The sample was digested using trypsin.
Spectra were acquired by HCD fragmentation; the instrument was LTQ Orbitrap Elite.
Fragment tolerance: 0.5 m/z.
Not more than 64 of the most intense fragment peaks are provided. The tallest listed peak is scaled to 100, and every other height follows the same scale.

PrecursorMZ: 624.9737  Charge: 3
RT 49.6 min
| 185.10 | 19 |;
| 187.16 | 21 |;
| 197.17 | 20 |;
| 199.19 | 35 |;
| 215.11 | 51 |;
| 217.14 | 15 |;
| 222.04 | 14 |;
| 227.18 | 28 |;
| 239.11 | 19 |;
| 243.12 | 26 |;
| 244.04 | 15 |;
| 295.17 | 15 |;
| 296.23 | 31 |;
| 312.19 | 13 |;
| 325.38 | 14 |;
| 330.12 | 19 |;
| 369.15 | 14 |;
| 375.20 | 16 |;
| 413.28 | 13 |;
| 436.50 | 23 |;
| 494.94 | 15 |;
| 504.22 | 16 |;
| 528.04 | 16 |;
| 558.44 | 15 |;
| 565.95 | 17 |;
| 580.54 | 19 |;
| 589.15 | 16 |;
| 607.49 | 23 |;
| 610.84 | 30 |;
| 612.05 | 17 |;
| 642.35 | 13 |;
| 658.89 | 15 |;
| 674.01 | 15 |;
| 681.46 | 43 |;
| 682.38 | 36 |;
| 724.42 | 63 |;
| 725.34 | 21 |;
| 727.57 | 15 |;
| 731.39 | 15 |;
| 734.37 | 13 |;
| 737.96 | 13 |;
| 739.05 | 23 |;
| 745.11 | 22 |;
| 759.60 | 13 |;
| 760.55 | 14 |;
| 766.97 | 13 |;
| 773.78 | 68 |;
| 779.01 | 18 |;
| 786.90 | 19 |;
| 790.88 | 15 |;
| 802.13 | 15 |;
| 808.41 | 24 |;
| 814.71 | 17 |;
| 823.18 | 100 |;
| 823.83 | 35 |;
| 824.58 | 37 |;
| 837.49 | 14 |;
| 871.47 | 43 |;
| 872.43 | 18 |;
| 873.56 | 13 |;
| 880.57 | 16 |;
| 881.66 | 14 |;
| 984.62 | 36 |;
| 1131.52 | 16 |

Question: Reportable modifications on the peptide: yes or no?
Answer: Yes, it is modified: oxidation on M8 and oxidation on M10.

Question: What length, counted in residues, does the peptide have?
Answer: 16 residues in total.

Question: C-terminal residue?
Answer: Residue: arginine (R).

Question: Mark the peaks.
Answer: {"y3 +VTR": 375.20, "y4 +E": 504.22, "y6 +GY": 724.42, "y7 +M(+15.99)": 871.47, "y8 +L": 984.62, "y9 +M(+15.99)": 1131.52, "b2 +EL": 243.12, "b5 +VSE": 558.44, "a2": 215.11, "y7^2+ or b8-18^2+": 436.50, "y6 isotope": 725.34}

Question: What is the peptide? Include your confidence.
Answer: ELVSEIAM(+15.99)LM(+15.99)GYEVTR (99%)

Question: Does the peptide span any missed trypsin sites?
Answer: Zero.

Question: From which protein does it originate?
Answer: Uracil phosphoribosyltransferase (upp, B8I567, Ruminiclostridium cellulolyticum), residues 31 to 46.

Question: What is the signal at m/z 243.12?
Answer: The annotation at m/z 243.12 is b2, which stands for the first 2 residues (EL), charge 1+.